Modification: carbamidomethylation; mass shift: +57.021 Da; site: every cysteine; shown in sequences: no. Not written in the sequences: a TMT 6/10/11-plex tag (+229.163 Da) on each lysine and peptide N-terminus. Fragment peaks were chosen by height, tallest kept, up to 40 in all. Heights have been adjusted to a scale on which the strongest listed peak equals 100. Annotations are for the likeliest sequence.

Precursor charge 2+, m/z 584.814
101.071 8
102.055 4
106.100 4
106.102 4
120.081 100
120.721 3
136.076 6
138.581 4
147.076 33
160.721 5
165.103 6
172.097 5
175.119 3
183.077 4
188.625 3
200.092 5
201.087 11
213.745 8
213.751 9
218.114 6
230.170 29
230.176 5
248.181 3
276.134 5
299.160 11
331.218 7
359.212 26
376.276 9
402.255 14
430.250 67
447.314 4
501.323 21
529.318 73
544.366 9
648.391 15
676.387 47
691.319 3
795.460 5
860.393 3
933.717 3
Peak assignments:
| m/z | ion |
|---|---|
| 101.071 | immonium Q |
| 102.055 | immonium E |
| 120.081 | immonium F |
| 147.076 | y1 |
| 201.087 | y2-NH3 |
| 218.114 | y2 |
| 230.170 | intact tag |
| 276.134 | FQ internal |
| 331.218 | a1 |
| 359.212 | b1 |
| 402.255 | a2 |
| 430.250 | b2 |
| 501.323 | a3 |
| 529.318 | b3 |
| 648.391 | a4 |
| 676.387 | b4 |
Call: EAVFFQAQ, firm, 98%
Mods: only the fixed ones
Molecular formula: C52[13C]4H82N11[15N]O15
Calculated monoisotopic mass: 1167.6127 Da
Precursor neutral mass: 1167.613 Da
Peptide ends: one end was not made by the enzyme
Order not shown by the fragments: F5-Q6

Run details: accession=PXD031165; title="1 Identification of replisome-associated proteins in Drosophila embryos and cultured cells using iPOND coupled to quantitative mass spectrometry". Source species: Drosophila melanogaster. Protein cleavage by trypsin. Ions fragmented via HCD.